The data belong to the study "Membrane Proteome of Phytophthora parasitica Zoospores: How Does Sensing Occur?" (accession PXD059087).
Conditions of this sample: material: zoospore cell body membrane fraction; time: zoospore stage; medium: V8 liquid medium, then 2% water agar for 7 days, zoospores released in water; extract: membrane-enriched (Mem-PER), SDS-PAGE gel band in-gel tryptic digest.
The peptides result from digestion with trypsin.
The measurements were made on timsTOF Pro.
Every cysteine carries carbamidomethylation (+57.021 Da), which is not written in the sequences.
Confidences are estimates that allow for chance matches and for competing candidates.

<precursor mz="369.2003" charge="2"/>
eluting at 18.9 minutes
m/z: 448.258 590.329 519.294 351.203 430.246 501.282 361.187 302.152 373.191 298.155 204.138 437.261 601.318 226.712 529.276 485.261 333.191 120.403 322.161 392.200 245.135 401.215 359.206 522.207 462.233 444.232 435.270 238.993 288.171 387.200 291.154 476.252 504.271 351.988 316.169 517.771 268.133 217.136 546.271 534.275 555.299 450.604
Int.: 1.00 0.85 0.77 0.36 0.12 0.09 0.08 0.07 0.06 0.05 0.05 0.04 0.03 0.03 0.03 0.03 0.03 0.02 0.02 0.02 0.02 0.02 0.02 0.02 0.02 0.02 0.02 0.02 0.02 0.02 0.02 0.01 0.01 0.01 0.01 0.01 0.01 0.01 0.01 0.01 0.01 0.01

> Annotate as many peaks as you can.
- 204.138: y_2
- 302.152: PFG internal
- 316.169: APF internal
- 333.191: y_3-H2O
- 351.203: y_3
- 359.206: a_4
- 373.191: APFG internal
- 387.200: b_4
- 430.246: y_4-H2O
- 448.258: y_4
- 519.294: y_5
- 534.275: b_5
- 590.329: y_6

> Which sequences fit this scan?
1. FAAPFGK - 99%

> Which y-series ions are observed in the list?
y2, y3, y4, y5 and y6.